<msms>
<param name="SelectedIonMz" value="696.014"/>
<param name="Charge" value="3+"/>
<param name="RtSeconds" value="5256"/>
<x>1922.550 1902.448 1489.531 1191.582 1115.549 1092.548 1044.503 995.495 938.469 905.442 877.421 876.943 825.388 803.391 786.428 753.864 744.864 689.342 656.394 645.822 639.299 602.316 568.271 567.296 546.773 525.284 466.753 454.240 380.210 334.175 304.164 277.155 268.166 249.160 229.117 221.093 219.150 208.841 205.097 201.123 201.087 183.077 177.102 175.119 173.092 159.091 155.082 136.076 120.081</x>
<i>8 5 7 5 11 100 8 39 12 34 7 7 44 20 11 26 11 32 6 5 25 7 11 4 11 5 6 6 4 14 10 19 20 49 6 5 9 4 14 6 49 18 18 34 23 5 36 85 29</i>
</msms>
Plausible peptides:
  LYGFVESSAAEEFPRVER, 99%
Modifications: none
Calculated monoisotopic mass: 2085.0167 Da
Intensity explained: 60%
Backbone bonds with an ion: 11 of 17
Neutral mass: 2085.020 Da
Order not shown by the fragments: L1-Y2, A9-E11, E12-F13, P14-V16
Annotated peaks: 120.081 Imm-F, 136.076 Imm-Y, 173.092 AE-CO internal, 175.119 y1, 177.102 GF-CO internal, 183.077 AE-H2O internal, 201.087 AE internal, 201.123 VE-CO internal, 205.097 GF internal, 221.093 YG internal, 229.117 VE internal, 249.160 a2, 277.155 b2, 304.164 y2, 334.175 b3, 466.753 y7++, 602.316 y10++, 645.822 y11++, 656.394 y5, 689.342 y12++, 744.864 y13-H2O++, 753.864 y13++, 786.428 y6-NH3, 803.391 y14++, 876.943 y15++, 905.442 y16++, 1044.503 y8-NH3, 1115.549 y9-NH3

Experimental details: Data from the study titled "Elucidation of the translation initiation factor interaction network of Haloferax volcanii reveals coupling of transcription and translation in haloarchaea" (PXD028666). Source species: Haloferax volcanii. Sample conditions: material: cytoplasmic extract, nickel affinity eluate; extract: His6-tag co-affinity isolation, tryptic digest. The digestion used trypsin. The fragmentation method was HCD, and the measurements were made on LTQ Orbitrap Velos.